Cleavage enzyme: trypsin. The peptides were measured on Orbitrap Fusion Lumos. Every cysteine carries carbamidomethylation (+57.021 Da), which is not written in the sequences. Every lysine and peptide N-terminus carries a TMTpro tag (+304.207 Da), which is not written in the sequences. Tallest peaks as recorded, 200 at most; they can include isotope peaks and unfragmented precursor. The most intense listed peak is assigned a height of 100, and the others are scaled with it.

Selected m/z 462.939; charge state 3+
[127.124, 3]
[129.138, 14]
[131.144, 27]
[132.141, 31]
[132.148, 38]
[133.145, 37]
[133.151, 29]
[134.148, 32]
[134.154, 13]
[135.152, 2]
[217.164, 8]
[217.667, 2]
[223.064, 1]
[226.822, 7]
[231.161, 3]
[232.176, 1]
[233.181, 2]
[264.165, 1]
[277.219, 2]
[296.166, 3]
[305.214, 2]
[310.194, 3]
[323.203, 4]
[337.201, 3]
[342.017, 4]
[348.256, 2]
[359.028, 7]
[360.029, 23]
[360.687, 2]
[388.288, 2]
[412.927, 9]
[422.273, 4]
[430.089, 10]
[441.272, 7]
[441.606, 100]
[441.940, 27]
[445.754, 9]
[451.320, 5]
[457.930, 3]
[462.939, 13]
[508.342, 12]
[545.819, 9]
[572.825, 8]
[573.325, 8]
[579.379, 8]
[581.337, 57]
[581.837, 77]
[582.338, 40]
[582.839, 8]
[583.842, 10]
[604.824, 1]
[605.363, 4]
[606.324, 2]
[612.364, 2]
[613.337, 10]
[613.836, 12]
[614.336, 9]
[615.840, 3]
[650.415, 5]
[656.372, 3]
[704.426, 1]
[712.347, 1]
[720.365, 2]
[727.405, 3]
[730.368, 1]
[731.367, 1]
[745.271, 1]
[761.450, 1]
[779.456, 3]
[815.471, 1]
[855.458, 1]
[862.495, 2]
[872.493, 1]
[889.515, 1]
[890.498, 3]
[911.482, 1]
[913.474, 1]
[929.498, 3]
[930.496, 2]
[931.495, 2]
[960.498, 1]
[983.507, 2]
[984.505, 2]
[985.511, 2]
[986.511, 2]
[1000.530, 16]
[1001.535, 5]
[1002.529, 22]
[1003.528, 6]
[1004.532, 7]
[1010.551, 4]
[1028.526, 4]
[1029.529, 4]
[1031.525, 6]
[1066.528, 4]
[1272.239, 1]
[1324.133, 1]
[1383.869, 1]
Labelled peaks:
y1 +K: 451.320
y2 +G: 508.342
y3 +A: 579.379
y4 +A: 650.415
y5 +E: 779.456
b1^2 +R: 231.161
y5-18: 761.450
y6-64: 862.495
b2-17^2: 296.166
b3-17: 720.365
b3-17^2: 360.687
b5-64: 815.471
b6-64: 872.493
precursor-64^3: 441.606
precursor^3: 462.939
whole tag: 305.214
reporter ion: 127.124
reporter ion: 129.138
reporter ion: 131.144
reporter ion: 132.141
reporter ion: 132.148
reporter ion: 133.145
reporter ion: 133.151
reporter ion: 134.148
reporter ion: 134.154
reporter ion: 135.152
precursor-64^3+i: 441.940
Candidates: {"RM(ox)EAAGK": 0.90}
PTMs: oxidation on M2
Calculated monoisotopic mass: 1385.7946 Da
Residues whose order the peaks leave open: none